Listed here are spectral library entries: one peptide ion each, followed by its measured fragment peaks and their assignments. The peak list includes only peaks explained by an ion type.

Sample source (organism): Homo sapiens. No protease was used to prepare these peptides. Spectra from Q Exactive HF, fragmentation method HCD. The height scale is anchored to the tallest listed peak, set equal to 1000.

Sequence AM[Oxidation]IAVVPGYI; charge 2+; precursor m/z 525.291
86.0971 | 614 <imm. L/I>;
132.1021 | 326 <y1>;
136.0758 | 1000 <imm. Y>;
155.0816 | 286 <b2-CH4SO>;
219.0800 | 235 <b2>;
221.0930 | 45 <internal GY>;
295.1657 | 116 <y2>;
318.1454 | 225 <internal PGY>;
332.1637 | 166 <b3>;
403.2021 | 193 <b4>;
431.2335 | 64 <internal M[Oxidation]IAV>;
438.2727 | 112 <b5-CH4SO>;
449.2401 | 230 <y4>;
474.2756 | 71 <a5>;
502.2699 | 239 <b5>;
537.3405 | 54 <b6-CH4SO>;
548.3076 | 54 <y5>;
601.3373 | 111 <b6>
Confidence: near certain, 99%

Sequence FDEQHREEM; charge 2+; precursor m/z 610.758
101.0716 | 143 <imm. Q>;
102.0555 | 139 <imm. E>;
104.0534 | 87 <imm. M>;
110.0718 | 241 <imm. H>;
120.0812 | 1000 <imm. F>;
150.0585 | 144 <y1>;
235.1081 | 252 <a2>;
245.0770 | 68 <internal DE>;
263.1029 | 381 <b2>;
392.1453 | 125 <b3>;
470.7020 | 236 <y7-H2O 2+>;
479.7071 | 135 <y7 2+>;
536.2286 | 294 <b8 2+>;
537.2211 | 244 <y8 2+>;
564.2457 | 217 <y4>;
601.7475 | 102 <parent-H2O 2+>;
701.3039 | 398 <y5>;
829.3613 | 164 <y6>;
958.4041 | 156 <y7>;
1073.4363 | 105 <y8>
Confidence: near certain, 99%

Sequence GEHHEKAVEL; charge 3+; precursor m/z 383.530
84.0450 | 119 <imm. E-H2O>;
84.0814 | 212 <imm. K-NH3>;
86.0970 | 1000 <imm. L/I>;
102.0554 | 158 <imm. E>;
110.0717 | 197 <imm. H>;
132.1020 | 582 <y1>;
143.1180 | 142 <internal AV-CO>;
159.0765 | 114 <a2>;
171.1129 | 52 <internal AV>;
187.0714 | 56 <b2>;
243.1340 | 122 <y2-H2O>;
275.1248 | 48 <internal HH>;
306.1200 | 55 <b3-H2O>;
324.1273 | 42 <b3>;
359.6668 | 51 <b6 2+>;
386.1805 | 88 <b7-H2O 2+>;
395.1849 | 124 <b7 2+>;
444.7205 | 64 <b8 2+>;
461.1890 | 41 <b4>;
590.2318 | 66 <b5>
Confidence: near certain, 99%

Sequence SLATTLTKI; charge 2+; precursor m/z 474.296
84.0815 | 50 <imm. K-NH3>;
86.0971 | 953 <imm. L/I>;
132.1021 | 695 <y1>;
157.1338 | 103 <internal LA-CO>;
173.1287 | 1000 <a2>;
185.1287 | 157 <internal LA>;
201.1236 | 315 <b2>;
215.1392 | 50 <internal TL>;
230.1502 | 109 <internal TK>;
260.1972 | 107 <y2>;
286.1764 | 55 <internal LAT>;
361.2450 | 66 <y3>;
373.2087 | 74 <b4>;
676.4263 | 41 <y6>;
747.4620 | 127 <y7>
Confidence: near certain, 99%